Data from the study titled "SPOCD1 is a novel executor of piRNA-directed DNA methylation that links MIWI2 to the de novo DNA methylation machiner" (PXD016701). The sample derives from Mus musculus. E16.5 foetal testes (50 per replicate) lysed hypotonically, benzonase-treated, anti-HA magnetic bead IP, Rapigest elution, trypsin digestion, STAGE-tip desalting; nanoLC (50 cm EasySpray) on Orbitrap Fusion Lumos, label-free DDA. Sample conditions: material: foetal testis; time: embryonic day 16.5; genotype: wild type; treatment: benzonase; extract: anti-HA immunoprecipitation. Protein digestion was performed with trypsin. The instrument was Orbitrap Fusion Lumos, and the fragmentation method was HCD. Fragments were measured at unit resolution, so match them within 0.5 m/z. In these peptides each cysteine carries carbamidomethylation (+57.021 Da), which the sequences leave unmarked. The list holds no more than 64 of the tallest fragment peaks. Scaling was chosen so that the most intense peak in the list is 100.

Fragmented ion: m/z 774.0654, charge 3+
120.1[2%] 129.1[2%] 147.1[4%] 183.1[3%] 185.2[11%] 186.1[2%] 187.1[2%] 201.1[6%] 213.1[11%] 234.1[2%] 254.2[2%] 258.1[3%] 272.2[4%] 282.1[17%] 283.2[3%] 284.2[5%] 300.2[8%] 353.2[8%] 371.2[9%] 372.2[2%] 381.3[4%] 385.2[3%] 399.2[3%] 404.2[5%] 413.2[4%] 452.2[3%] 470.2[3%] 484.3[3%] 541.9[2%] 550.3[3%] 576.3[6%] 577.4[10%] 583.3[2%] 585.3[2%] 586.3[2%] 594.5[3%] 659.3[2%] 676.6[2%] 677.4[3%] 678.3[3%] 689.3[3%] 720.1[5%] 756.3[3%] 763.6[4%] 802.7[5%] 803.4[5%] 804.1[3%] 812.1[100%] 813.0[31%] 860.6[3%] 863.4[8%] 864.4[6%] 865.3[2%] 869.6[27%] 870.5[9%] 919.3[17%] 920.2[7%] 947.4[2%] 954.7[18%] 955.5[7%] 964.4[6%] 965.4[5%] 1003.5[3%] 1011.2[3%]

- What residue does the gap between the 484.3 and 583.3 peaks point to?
  The peaks are 99.0 apart, matching valine (V) with residue mass 99.1.

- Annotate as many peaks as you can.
  404.2 y3; 576.3 y5; 689.3 y6; 1003.5 y10; 763.6 y15 2+; 812.1 y16 2+; 869.6 y17 2+; 919.3 y18 2+; 954.7 y19 2+; 1011.2 y20 2+; 201.1 b2; 300.2 b3; 484.3 b5; 583.3 b6; 659.3 b13 2+; 183.1 b2-H2O; 282.1 b3-H2O; 272.2 a3

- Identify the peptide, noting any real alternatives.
  LSVLAVDPSSCTSGGSLLGDKTR (99%)

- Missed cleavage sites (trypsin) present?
  It contains 1, located after K21.